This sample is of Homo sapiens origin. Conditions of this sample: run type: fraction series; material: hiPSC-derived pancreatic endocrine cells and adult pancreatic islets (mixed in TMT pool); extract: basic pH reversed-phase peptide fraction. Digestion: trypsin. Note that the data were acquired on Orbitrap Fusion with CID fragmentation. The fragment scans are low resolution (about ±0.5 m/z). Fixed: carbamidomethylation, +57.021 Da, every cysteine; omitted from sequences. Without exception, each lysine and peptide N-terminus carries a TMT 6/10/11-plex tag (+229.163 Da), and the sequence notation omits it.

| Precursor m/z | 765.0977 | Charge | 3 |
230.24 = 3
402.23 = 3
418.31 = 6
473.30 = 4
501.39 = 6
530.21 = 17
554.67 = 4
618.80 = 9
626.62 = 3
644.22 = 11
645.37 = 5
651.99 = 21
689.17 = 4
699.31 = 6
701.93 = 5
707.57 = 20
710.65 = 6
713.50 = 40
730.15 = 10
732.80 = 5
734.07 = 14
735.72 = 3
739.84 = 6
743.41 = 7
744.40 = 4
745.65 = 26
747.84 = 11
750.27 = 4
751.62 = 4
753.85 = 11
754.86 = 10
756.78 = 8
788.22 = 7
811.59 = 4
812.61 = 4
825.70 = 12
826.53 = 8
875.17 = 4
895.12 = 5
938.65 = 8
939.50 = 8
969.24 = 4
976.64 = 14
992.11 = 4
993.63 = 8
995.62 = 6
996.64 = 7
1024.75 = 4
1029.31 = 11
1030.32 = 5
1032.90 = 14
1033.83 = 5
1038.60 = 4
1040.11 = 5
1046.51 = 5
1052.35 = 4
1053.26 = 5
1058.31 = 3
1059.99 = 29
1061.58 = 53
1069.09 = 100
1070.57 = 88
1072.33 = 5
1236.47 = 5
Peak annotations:
418.31	y3
644.22	y5
501.39	y6^2
618.80	b6^2
825.70	b8^2
938.65	b10^2
995.62	b11^2
1059.99	b12^2
530.21	y4-NH3 or y7^2
645.37	y5 isotope
What it could be: {"LYKENEGKPENER": "highly likely"}
PTMs: only the fixed ones
Chemical formula: C92[13C]12H168N23[15N]3O31
Calculated mass: 2292.2682 Da
Share of listed intensity explained: 15%
Cleavages seen: 6 of 12
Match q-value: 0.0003
Protein: Transcription elongation factor A protein-like 5 (TCEAL5, Q5H9L2)
Position in protein: 4-16
Species: Homo sapiens
Precursor neutral mass: 2292.271 Da